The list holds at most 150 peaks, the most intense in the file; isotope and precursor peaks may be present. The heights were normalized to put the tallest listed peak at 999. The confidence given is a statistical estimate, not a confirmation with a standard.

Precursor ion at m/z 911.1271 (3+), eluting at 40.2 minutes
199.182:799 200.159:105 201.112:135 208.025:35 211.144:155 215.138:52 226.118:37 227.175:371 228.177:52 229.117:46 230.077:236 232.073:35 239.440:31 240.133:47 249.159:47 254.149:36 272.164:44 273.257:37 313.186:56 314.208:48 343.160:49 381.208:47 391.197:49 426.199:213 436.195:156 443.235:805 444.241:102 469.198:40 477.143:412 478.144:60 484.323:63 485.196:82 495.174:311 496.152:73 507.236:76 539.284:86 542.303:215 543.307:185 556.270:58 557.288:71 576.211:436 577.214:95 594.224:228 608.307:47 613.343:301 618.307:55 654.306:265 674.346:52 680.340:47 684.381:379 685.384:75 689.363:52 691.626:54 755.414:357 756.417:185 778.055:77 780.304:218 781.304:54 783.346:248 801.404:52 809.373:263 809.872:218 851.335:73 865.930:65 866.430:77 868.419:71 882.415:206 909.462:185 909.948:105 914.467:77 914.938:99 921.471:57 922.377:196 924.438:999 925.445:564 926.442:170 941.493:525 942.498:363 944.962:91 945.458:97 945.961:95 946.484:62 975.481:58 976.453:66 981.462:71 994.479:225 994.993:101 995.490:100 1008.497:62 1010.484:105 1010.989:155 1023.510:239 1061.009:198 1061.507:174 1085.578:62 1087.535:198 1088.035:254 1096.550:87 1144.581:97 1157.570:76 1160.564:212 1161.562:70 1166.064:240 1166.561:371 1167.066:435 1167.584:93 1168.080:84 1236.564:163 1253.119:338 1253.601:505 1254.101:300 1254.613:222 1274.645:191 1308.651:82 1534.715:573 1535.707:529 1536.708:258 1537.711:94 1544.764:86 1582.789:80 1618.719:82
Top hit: IISSPLTMASWGDVIHVPSYESVSR (99%)
Modifications: none | Chemical formula: C122H191N31O38S | Precursor mass error: -3.4 ppm | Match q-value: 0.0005 | Observed mass: 2730.359 Da | Order taken from the database: P5-L6, A9-S10, G12-I15, P18-R25
Ions assigned:
924.438 y8
443.235 internal PLTM
199.182 a2
925.445 y8 isotope
1167.066 y21^2+ 2nd isotope
227.175 b2
1166.561 y21^2+ isotope
1253.119 y23^2+
809.373 y7-18
1166.064 y21^2+
1023.510 y9
1160.564 y10
1061.009 y19^2+
1061.507 y19^2+ isotope
926.442 y8 2nd isotope
1010.989 y18^2+ isotope
1010.484 y18^2+
444.241 internal PLTM isotope
945.458 y17^2+ isotope
945.961 y17^2+ 2nd isotope
944.962 y17^2+
1544.764 y14
866.430 y15^2+ isotope
1157.570 y21-17^2+
1161.562 y10 isotope
865.930 y15^2+
228.177 b2 isotope
314.208 b3

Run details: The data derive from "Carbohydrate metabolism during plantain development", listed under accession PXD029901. This sample is of Musa AAB Group origin. Recorded for this sample: material: fruit pulp; extract: phenol extraction, ammonium acetate precipitation, tryptic digest. Cleaved with trypsin. MS/MS acquired on Q Exactive.